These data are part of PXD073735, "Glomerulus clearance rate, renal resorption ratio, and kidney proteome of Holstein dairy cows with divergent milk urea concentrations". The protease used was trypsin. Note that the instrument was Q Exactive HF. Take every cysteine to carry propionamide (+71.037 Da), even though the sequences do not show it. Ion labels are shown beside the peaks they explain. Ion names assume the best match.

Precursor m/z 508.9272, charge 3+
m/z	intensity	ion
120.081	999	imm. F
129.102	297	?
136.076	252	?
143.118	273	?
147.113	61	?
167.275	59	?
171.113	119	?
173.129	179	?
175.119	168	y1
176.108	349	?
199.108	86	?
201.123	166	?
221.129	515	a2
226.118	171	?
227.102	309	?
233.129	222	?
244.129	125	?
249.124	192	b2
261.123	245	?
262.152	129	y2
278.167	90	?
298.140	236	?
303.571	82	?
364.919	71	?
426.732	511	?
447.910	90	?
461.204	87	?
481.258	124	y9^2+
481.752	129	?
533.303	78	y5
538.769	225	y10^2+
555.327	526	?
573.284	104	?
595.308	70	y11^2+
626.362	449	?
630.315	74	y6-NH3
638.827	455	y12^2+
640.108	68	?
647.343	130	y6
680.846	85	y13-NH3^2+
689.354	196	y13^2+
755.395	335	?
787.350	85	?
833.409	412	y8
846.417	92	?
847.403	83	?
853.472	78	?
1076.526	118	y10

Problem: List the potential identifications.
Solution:
- FTSLDKGENGTLSR (confidence 99%)

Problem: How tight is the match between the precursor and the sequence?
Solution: Error +1.2 ppm vs. calculated m/z 508.9266.

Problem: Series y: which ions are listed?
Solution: y1, y2, y5, y6, y8, y9, y10, y11, y12 and y13.

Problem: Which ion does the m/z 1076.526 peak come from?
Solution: The peak at m/z 1076.526 is the ion y10, which here means the last 10 residues (DKGENGTLSR), charge 1+.